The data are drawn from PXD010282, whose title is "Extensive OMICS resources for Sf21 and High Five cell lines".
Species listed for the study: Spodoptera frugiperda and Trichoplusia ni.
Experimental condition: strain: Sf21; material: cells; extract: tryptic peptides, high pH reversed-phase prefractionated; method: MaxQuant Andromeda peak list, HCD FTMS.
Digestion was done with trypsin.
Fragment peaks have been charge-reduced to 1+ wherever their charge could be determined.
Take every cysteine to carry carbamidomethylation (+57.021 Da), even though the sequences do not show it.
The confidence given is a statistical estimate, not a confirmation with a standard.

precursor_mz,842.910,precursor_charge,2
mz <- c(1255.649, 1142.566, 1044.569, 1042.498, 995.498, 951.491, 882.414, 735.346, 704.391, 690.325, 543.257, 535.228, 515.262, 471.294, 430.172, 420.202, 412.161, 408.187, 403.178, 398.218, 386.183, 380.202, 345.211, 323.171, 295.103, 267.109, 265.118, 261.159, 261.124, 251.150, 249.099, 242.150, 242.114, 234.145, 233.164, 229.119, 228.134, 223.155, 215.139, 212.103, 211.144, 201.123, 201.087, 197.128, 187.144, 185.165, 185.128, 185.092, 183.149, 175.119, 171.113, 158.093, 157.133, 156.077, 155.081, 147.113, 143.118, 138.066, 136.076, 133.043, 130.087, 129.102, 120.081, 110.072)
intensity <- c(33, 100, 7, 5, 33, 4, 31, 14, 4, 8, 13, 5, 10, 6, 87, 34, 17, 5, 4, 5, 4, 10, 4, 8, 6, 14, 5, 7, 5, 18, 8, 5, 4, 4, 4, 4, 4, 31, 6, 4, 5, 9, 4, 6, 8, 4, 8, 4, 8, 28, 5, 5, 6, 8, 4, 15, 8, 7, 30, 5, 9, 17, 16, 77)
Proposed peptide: YEHIFLFTVDNMR
Probability: 0.99
Other possibilities: none
Backbone bonds with an ion: 8 of 12 | Neutral mass: 1683.805 Da | Residues whose order the peaks leave open: Y1-H3, T8-V9, N11-M12
Assigned peaks: 175.12 y1 +R, 420.20 y3 +NM, 535.23 y4 +D, 735.35 y6 +TV, 882.41 y7 +F, 995.50 y8 +L, 1142.57 y9 +F, 1255.65 y10 +I, 430.17 b3 +YEH, 543.26 b4 +I, 690.33 b5 +F, 158.09 y1-NH3, 403.18 y3-NH3, 412.16 b3-H2O, 265.12 a2, 515.26 a4, 201.12 internal-TV, 223.16 internal-HI-CO, 233.16 internal-IF-CO, 249.10 internal-EH-H2O, 251.15 internal-HI, 261.16 internal-IF, 267.11 internal-EH, 398.22 internal-HIF, 110.07 Imm-H, 120.08 Imm-F, 136.08 Imm-Y